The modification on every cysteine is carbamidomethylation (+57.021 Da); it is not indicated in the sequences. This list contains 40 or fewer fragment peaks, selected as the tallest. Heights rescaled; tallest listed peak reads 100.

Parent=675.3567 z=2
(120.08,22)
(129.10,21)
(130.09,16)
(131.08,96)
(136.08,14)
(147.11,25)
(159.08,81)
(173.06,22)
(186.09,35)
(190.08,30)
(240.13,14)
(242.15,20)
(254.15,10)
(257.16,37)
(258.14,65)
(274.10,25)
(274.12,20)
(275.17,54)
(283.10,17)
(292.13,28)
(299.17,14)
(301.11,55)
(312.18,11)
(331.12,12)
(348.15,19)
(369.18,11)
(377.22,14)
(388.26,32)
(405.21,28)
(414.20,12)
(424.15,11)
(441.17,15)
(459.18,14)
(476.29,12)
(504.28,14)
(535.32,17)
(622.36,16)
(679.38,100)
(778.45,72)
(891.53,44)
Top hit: SADGQLVGSFIQK
Estimated probability: 99%
Mods: none | Formula: C59H96N16O20 | Monoisotopic mass: 1348.6987 Da | Precursor mass error: +0.1 ppm | Matched intensity: 84% | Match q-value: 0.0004 | Measured neutral mass: 1348.699 Da | Residues the ladder does not order: S1-A2
What each peak is:
679.38  y6
131.08  a2
159.08  b2
778.45  y7
258.14  y2-NH3
301.11  int DGQ
275.17  y2
891.53  y8
257.16  y2-H2O
186.09  int GQ
388.26  y3
405.21  int GSFI
292.13  int GSF
274.10  b3
147.11  y1
120.08  imm F
173.06  int DG
129.10  y1-H2O
242.15  int QL
274.12  int GSF-H2O
535.32  y4
130.09  y1-NH3
622.36  y5
441.17  b5-H2O
299.17  int GQL
459.18  b5
331.12  b4

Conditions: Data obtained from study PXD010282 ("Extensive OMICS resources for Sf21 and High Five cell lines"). Organisms in this study: Spodoptera frugiperda and Trichoplusia ni. Sample details: strain: Sf21; material: cells; extract: tryptic peptides, high pH reversed-phase prefractionated; method: MaxQuant Andromeda peak list, HCD FTMS. The enzyme used for digestion was trypsin. Charge deconvolution was applied to those fragments whose charge was readable.